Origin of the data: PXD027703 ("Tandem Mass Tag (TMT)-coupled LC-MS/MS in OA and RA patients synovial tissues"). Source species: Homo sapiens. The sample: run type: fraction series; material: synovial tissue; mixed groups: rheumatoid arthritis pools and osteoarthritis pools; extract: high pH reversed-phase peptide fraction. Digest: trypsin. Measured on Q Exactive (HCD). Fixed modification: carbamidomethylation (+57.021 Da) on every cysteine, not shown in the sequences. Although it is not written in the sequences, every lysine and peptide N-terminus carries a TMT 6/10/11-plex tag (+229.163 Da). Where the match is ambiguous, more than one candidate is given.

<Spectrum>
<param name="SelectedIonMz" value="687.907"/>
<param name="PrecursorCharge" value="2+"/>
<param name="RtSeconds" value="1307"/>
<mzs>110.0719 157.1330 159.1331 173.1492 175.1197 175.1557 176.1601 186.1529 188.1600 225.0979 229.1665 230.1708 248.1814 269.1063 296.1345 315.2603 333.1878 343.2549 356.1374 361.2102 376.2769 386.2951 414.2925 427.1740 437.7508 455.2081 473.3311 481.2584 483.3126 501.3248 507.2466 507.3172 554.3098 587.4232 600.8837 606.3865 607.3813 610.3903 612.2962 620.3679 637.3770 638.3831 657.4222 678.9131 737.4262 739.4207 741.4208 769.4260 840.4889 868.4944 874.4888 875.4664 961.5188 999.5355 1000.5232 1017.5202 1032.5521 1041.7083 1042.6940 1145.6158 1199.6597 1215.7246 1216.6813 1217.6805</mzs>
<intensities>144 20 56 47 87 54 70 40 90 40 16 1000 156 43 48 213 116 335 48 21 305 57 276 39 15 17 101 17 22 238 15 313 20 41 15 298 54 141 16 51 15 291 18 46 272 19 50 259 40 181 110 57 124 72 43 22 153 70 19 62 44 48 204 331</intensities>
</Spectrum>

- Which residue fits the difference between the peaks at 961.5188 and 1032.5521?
  Gap: 71.0333 | Match: alanine (A) | Residue mass: 71.0371

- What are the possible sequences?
  LASHMVMK
Estimated confidence: near certain

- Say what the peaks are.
  y1 = 376.2769, y2 = 507.3172, y3 = 606.3865, y4 = 737.4262, y5 = 874.4888, y5++ = 437.7508, y6 = 961.5188, y6++ = 481.2584, y7 = 1032.5521, b1 = 343.2549, b2 = 414.2925, b3 = 501.3248, b4 = 638.3831, b5 = 769.4260, b6 = 868.4944, b7 = 999.5355, b3-H2O = 483.3126, b4-H2O = 620.3679, a1 = 315.2603, a2 = 386.2951, a3 = 473.3311, a4 = 610.3903, int(SH) = 225.0979, int(HM) = 269.1063, int(ASH) = 296.1345, int(SHM) = 356.1374, int(ASHM) = 427.1740, int(SHMV) = 455.2081, imm. H = 110.0719, tag ion = 230.1708

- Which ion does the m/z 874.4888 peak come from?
  The identity of the m/z 874.4888 peak is y5: the last 5 residues (HMVMK), charge 1+.